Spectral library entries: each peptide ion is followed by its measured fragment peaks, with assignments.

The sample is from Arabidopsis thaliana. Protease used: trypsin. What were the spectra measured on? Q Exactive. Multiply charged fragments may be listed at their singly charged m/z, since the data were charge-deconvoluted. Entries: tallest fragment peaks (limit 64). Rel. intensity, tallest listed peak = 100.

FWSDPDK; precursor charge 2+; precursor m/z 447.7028
-----
120.0804 | 57 immonium F
122.0805 | 4
129.1017 | 11 y1-H2O
130.0645 | 8
130.0858 | 7 y1-NH3
132.0803 | 7
136.0750 | 11
141.0653 | 7
147.0908 | 4
147.1121 | 14 y1
149.0226 | 44
149.0440 | 1
159.0756 | 4
159.0909 | 14 immonium W
167.0331 | 6
167.0546 | 4
169.0514 | 1
170.0591 | 4
171.1371 | 4
173.1279 | 3
175.0858 | 44
175.1180 | 12
185.0911 | 2 DP-CO internal
185.1637 | 4
187.0708 | 5
187.0857 | 9
201.1227 | 4
207.1118 | 1
213.0857 | 12 DP internal
215.1380 | 3
218.1488 | 3
223.0626 | 4
225.0417 | 3
235.1427 | 3
244.1276 | 1 y2-H2O
258.1431 | 3
261.1371 | 1
262.1385 | 12 y2
306.1585 | 31 a2
313.1120 | 2
321.1538 | 2
334.1531 | 11 b2
338.1807 | 8
341.1802 | 8 y3-H2O
343.0146 | 4
359.0252 | 15
359.1906 | 100 y3
361.0231 | 42
365.6548 | 3 y6-NH3++
389.1427 | 3 WSD internal
401.2850 | 3
451.2639 | 15
466.2378 | 2
474.2176 | 6 y4
507.2651 | 2
561.2480 | 51 y5
564.3487 | 6
601.3396 | 2
621.3677 | 12
633.2801 | 4
708.4003 | 25
747.3262 | 32 y6
796.3433 | 3
823.4274 | 4
-----
Confidence in the match: 99%

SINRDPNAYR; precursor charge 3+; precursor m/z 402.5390
-----
128.1065 | 4
129.1017 | 5
136.0750 | 7 immonium Y
147.1120 | 2
157.1327 | 3
158.0916 | 3 y1-NH3
173.1276 | 44 a2
175.1180 | 12 y1
185.1640 | 2
187.1432 | 5
201.1223 | 5 b2
212.1018 | 1 PN internal
254.1234 | 2
271.1503 | 2 NR internal
289.1602 | 1
302.1460 | 1 y5-NH3++
310.6591 | 3 y5++
314.1918 | 1
321.1542 | 2 y2-NH3
338.1803 | 5 y2
355.0681 | 3
369.1502 | 3
386.1763 | 19 NRD internal
409.2173 | 9 y3
444.2174 | 2
446.2229 | 3 y7++
485.7258 | 2
489.2401 | 1
489.2751 | 1
499.2583 | 3 INRD internal
502.7534 | 2
506.2333 | 3 y4-NH3
523.2595 | 7 y4
534.2279 | 3
551.2712 | 1 y9-NH3++
568.2762 | 2 b5-H2O
576.3129 | 1
578.3212 | 2
586.2922 | 11 b5
590.3223 | 2
591.3077 | 6
597.2714 | 4
603.2837 | 4 y5-NH3
612.2796 | 1
620.3115 | 27 y5
640.3140 | 2
668.3077 | 3
692.3508 | 1
693.3470 | 3
735.3359 | 2 y6
803.3485 | 11
803.3765 | 1
803.4765 | 3
828.3555 | 3
831.3675 | 4
971.4291 | 4
988.4550 | 24 y8-NH3
1005.4809 | 100 y8
1016.4499 | 2
1118.5632 | 6 y9
-----
Confidence in the match: 99%